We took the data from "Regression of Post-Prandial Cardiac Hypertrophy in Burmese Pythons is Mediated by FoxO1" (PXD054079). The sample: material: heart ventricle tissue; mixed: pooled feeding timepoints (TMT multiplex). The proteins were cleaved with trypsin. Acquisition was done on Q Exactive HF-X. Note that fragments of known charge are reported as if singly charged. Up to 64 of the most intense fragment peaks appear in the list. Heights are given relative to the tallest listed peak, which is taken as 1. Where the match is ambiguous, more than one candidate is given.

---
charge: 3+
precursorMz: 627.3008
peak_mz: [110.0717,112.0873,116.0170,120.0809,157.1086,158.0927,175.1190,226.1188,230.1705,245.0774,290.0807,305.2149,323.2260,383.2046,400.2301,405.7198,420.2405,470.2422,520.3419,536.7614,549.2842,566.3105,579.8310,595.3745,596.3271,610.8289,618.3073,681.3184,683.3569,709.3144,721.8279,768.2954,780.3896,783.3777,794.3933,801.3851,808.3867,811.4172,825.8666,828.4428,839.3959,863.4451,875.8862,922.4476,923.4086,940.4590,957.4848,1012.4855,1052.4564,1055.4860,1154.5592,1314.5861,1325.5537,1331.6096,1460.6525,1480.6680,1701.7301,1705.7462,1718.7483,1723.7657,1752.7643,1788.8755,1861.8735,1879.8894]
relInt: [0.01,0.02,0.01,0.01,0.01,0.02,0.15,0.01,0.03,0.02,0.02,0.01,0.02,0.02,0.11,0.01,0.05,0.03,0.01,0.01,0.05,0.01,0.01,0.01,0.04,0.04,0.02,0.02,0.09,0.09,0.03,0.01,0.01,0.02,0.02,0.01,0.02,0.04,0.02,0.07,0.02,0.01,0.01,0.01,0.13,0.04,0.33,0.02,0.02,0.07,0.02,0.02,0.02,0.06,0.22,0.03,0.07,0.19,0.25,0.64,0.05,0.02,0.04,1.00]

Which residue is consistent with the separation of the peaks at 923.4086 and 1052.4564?
The spacing comes out at 129.0478. That corresponds to glutamate (E), residue mass 129.0426.

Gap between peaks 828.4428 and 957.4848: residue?
The gap equals 129.0420 and corresponds to glutamate (E), which has a residue mass of 129.0426.

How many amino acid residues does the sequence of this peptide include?
It has 13 residues.

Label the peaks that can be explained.
175.1190	y1 +R
400.2301	y3 +PQ
828.4428	y7
957.4848	y8 +E
536.7614	y9++ +D
1331.6096	y11 +C[Carbamidomethyl]V
1460.6525	y12 +E
420.2405	b1 +[TMTpro]-D
549.2842	b2 +E
709.3144	b3 +C[Carbamidomethyl]
808.3867	b4 +V
923.4086	b5 +D
1052.4564	b6 +E
1480.6680	b10
157.1086	y1-H2O
158.0927	y1-NH3
383.2046	y3-NH3
596.3271	y5-NH3
683.3569	y6-NH3
811.4172	y7-NH3
405.7198	y7-H2O++
940.4590	y8-NH3
470.2422	y8-H2O++
1055.4860	y9-NH3
1154.5592	y10-NH3
1314.5861	y11-NH3
721.8279	y12-H2O++
681.3184	a3
780.3896	a4
1879.8894	precursor
226.1188	PQ internal
245.0774	DE internal
290.0807	EC[Carbamidomethyl] internal
112.0873	immonium R-NH3
305.2149	tag ion

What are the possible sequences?
[TMTpro]-DEC[Carbamidomethyl]VDEQSGRPQR
How sure: 99%
Could also be: none

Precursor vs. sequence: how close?
The computed m/z is 627.3011; the error is therefore -0.5 ppm.

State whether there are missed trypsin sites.
None.

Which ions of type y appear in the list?
y1, y3, y7, y8, y9, y11 and y12.